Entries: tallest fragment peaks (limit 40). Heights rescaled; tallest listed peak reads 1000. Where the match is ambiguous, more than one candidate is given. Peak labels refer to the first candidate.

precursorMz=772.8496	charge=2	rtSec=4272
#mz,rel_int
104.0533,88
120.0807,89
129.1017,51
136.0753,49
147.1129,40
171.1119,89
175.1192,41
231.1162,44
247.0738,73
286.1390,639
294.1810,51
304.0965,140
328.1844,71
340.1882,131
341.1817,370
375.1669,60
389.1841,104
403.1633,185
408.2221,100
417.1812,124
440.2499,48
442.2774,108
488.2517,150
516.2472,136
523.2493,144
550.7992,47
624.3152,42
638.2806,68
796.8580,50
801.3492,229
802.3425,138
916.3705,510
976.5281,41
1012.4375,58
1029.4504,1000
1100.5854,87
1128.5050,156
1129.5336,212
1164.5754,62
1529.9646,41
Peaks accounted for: [(104.0533, "Imm-M"), (120.0807, "Imm-F"), (129.1017, "y1-H2O"), (136.0753, "Imm-Y"), (147.1129, "y1"), (171.1119, "b2"), (231.1162, "int MV"), (247.0738, "int DM"), (286.1390, "b3"), (294.1810, "y2"), (304.0965, "int GDM"), (328.1844, "int VID"), (389.1841, "a4"), (403.1633, "int GDMV"), (408.2221, "y3"), (417.1812, "b4"), (488.2517, "a5"), (516.2472, "b5"), (523.2493, "y4"), (638.2806, "y5"), (801.3492, "y6"), (916.3705, "y7"), (1012.4375, "y8-NH3"), (1029.4504, "y8"), (1128.5050, "y9")]
Peptide call: LGDMVIDYDDNFK (0.99)
Elemental formula: C68H101N15O24S; Precursor error: -1.2 ppm; Explained intensity: 75%; Backbone bonds with an ion: 11 of 12; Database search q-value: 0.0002; Source protein: Dynein heavy chain at 16F (Dhc16F, Q9VWZ3); Precursor neutral mass: 1543.685 Da

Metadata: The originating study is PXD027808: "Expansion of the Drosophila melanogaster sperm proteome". Sample organism: Drosophila melanogaster. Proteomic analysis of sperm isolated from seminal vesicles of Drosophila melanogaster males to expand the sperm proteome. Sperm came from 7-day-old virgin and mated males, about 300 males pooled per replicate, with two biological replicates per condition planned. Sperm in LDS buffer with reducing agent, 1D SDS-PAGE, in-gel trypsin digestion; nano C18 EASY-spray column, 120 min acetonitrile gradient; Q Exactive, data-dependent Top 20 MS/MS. Sample conditions: strain: w1118; material: sperm from seminal vesicles; time: 7 days old; medium: cornmeal medium. Proteolysis: trypsin. The experiment used Q Exactive as its mass spectrometer.